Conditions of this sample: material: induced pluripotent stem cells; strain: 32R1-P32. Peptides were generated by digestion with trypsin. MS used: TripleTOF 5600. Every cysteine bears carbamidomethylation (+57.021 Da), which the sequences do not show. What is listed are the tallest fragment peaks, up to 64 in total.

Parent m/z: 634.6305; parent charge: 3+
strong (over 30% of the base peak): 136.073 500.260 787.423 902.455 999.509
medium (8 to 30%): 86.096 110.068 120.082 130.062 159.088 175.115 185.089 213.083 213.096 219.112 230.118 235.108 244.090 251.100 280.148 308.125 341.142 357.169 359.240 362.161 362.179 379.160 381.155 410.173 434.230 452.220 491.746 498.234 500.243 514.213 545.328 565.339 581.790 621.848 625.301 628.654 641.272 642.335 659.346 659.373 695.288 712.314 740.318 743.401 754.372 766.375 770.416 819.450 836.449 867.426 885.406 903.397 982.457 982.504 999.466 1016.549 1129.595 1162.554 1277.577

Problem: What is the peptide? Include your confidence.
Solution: SGYAFVDYPDQNWAIR
Match probability: 0.99

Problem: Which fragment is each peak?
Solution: 359.24 = y3+ +AIR; 545.33 = y4+ +W; 659.37 = y5+ +N; 787.42 = y6+ +Q; 902.46 = y7+ +D; 999.51 = y8+ +P; 500.26 = y8++; 1162.55 = y9+ +Y; 581.79 = y9++; 1277.58 = y10+ +D; 308.13 = b3+ +SGY; 379.16 = b4+ +A; 625.30 = b6+ +FV; 740.32 = b7+ +D; 903.40 = b8+ +Y; 642.34 = y5-NH3+; 885.41 = y7-NH3+; 982.46 = y8-NH3+; 491.75 = y8-NH3++; 219.11 = internal AF; 235.11 = internal YA; 641.27 = internal PDQNW; 86.10 = Imm-L/I; 120.08 = Imm-F; 136.07 = Imm-Y